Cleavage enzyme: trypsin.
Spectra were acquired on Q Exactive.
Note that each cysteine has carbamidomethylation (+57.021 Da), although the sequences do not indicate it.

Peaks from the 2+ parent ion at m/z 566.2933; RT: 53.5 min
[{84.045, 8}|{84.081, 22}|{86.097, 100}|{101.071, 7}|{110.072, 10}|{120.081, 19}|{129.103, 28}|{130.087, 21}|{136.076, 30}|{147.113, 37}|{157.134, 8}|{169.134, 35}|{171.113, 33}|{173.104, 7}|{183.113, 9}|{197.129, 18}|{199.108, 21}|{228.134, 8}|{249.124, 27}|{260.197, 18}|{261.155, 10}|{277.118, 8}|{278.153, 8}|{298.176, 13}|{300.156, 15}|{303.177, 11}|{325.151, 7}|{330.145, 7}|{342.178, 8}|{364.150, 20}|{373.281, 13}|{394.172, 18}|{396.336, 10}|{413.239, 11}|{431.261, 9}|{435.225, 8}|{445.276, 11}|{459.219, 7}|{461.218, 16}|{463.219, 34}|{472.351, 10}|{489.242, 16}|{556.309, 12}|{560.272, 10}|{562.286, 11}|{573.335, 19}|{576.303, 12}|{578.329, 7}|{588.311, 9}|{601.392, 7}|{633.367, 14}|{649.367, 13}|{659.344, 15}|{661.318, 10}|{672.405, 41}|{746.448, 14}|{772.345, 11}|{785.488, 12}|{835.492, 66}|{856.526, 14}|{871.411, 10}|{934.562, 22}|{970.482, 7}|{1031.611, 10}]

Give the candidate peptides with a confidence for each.
[Gln->pyro-Glu]-QVNSAAFGLNK (very strong, 99%)

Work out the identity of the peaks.
a(1) at 84.045, imm. K-17 at 84.081, imm. L/I at 86.097, imm. Q at 101.071, imm. F at 120.081, y(1)-18 at 129.103, y(1)-17 at 130.087, y(1) at 147.113, a(2) at 183.113, y(2) at 261.155, b(3) at 325.151, b(4)-18 at 394.172, y(4) at 431.261, y(5) at 578.329, y(6) at 649.367
Probable co-eluting peptide: EFALVQNLAK, 2+, precursor 566.82. Ions: b(2) at 277.118, y(4) at 445.276, y(5) at 573.335, y(6) at 672.405, y(7) at 785.488, y(8) at 856.526